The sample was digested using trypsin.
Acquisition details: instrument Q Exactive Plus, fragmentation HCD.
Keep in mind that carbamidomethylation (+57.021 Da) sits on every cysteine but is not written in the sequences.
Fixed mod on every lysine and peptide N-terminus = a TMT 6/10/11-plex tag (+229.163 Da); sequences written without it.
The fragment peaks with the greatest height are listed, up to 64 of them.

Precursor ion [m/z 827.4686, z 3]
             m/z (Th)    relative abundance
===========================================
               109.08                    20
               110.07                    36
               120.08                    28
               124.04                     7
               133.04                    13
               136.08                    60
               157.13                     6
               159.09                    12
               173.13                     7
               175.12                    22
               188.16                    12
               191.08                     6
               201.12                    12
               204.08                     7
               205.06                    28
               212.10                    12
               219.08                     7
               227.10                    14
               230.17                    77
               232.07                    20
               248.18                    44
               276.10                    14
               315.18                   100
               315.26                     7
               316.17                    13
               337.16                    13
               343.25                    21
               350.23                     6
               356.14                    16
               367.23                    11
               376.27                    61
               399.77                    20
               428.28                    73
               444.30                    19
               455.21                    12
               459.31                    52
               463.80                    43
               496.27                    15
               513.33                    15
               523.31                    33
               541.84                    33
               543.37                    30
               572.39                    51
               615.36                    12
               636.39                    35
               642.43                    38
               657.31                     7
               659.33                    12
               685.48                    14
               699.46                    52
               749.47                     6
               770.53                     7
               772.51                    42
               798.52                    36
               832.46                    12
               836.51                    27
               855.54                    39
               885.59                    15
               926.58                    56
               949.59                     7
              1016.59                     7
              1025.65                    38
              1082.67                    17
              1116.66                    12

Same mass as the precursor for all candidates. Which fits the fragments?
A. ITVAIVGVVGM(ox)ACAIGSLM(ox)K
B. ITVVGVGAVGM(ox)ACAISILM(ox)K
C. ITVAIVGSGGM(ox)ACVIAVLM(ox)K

Candidate B.

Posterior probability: 99%
Interpreted peaks:
imm. C(cam)	133.04
intact tag	230.17
int. GM(ox)A	276.10
a1	315.26
b1	343.25
y1	376.27
b2	444.30
y2-CH4SO	459.31
y2	523.31
b3	543.37
y3-CH4SO	572.39
y3	636.39
b4	642.43
y4-CH4SO	685.48
b5	699.46
y4	749.47
a6	770.53
y5-CH4SO	772.51
b6	798.52
y5	836.51
b7	855.54
y6-CH4SO	885.59
b8	926.58
y6	949.59
b9	1025.65
b10	1082.67
y8-CH4SO	1116.66